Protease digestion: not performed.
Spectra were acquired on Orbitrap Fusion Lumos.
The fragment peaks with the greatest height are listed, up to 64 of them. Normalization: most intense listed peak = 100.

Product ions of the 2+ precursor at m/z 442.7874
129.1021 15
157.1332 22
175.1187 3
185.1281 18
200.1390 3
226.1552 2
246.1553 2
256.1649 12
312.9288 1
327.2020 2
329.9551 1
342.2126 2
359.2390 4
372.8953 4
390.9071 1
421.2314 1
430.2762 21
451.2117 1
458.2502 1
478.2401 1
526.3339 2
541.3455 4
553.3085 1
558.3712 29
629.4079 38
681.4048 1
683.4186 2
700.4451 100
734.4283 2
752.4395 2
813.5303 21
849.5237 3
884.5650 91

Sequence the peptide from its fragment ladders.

With a charge of 2+, the precursor at m/z 442.7874 amounts to 883.560 Da as a neutral molecule.

Reading the y ions from the C-terminus, with water plus a proton (19.018) as the start:
y1 175.1187: +156.1009 = R
y2 246.1553: +71.0366 = A
y3 359.2390: +113.0837 = L/I
y4 430.2762: +71.0372 = A
y5 558.3712: +128.0950 = K
y6 629.4079: +71.0367 = A
y7 700.4451: +71.0372 = A
y8 813.5303: +113.0852 = L/I
Remaining mass between the last y ion and MH+: 71.04 = A

b ions, from the N-terminus, starting at a proton (1.007):
b2 185.1281: +184.1208 = a gap that fits A + L/I (order open)
b3 256.1649: +71.0368 = A
b4 327.2020: +71.0371 = A
b6 526.3339: +199.1319 = a gap that fits A + K (order open)
Delta (MH+ - H2O - last b): 340.22 = an open gap

ALAAKALAR matches; calculated mass 883.560 Da. The mass differences alone cannot distinguish L from I.

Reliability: high
Ion assignments: a2 (157.1332), y1 (175.1187), b2 (185.1281), int(AK) (200.1390), y2 (246.1553), b3 (256.1649), b4 (327.2020), y3-NH3 (342.2126), y3 (359.2390), y4 (430.2762), b6 (526.3339), y5-NH3 (541.3455), y5 (558.3712), y6 (629.4079), y7-NH3 (683.4186), y7 (700.4451), y8 (813.5303), p (884.5650)